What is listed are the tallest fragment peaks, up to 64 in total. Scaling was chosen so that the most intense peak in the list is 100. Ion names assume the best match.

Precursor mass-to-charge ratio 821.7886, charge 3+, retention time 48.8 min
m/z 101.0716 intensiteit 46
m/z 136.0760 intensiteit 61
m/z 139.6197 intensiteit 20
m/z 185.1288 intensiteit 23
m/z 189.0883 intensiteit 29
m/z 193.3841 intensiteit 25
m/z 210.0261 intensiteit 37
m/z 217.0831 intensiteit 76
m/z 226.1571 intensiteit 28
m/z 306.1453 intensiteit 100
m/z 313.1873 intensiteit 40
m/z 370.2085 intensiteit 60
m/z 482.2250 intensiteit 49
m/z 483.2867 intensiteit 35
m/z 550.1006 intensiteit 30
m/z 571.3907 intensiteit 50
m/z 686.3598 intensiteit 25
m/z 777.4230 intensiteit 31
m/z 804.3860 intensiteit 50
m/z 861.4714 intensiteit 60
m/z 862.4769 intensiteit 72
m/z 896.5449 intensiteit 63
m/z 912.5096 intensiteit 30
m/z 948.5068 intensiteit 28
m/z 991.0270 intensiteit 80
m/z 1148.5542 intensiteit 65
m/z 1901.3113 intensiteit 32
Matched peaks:
571.3907  y5
896.5449  y8 +PEV
777.4230  y15(2+)
861.4714  y17(2+) +PA
991.0270  y20(2+) +SAT
185.1288  b2 +LA
313.1873  b3 +Q
370.2085  b4 +G
483.2867  b5 +I
101.0716  Imm-Q
Peptide: LAQGISATPAPTSETAAPEVPKKAK
Confidence in the match: probable, 90%
Next best: none found
PTMs: none | Calculated mass: 2462.3381 Da | Intensity explained: 39% | Cleavages seen: 8 of 24 | Taxon: Marchantia polymorpha | Neutral mass: 2462.344 Da | Order not fixed by the main ion series: L1-A2, S6-T8, P9-A10, P11-A17, P18-V20, P21-K25

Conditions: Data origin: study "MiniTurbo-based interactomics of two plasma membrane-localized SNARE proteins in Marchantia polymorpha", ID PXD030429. The sample was obtained from Marchantia polymorpha. Streptavidin or Myc-Trap pulldown, on-bead trypsin digestion, stage-tip desalting; nanoLC C18 (EASY-nLC) coupled to Q Exactive (Plus), DDA Top10/Top15 HCD. enzyme=trypsin. Which instrument and fragmentation? Q Exactive and HCD.